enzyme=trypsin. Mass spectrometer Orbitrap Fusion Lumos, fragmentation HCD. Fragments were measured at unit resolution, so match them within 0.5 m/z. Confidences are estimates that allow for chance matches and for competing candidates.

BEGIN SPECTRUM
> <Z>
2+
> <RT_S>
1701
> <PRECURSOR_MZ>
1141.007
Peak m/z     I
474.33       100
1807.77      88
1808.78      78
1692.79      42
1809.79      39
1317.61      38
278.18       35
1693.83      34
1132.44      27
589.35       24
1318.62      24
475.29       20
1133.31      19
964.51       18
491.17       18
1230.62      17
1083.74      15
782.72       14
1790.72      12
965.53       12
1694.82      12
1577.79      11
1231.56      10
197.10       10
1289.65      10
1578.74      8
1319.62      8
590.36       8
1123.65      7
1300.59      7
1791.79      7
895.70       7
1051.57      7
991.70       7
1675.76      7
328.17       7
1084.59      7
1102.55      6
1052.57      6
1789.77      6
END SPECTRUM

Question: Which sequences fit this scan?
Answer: DAISESDRNNQSPYDDPVMK
Conf.: high, 99%

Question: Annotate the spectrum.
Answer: 474.33 = y4 | 1807.77 = b16 | 1808.78 = b16 13C | 1692.79 = b15 | 1317.61 = b12 | 278.18 = y2 | 1693.83 = b15 13C | 589.35 = y5 | 1318.62 = b12 13C | 475.29 = y4 13C | 964.51 = y8 | 1230.62 = b11 | 1083.74 = y19++ | 782.72 = y13++ | 1790.72 = b16-NH3 | 965.53 = y8 13C | 1577.79 = b14 | 1231.56 = b11 13C | 1289.65 = a12 | 1578.74 = b14 13C | 1300.59 = b12-NH3 | 1791.79 = b16-NH3 13C | 1051.57 = y9 | 991.70 = y17++ | 1675.76 = b15-NH3 | 1102.55 = b10 | 1789.77 = b16-H2O

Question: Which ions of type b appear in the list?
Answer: b10, b11, b12, b14, b15 and b16.

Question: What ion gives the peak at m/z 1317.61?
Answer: For m/z 1317.61, the assignment is b12: the first 12 residues (DAISESDRNNQS), charge 1+.

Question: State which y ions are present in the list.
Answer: y2, y4, y5, y8, y9, y13, y17 and y19.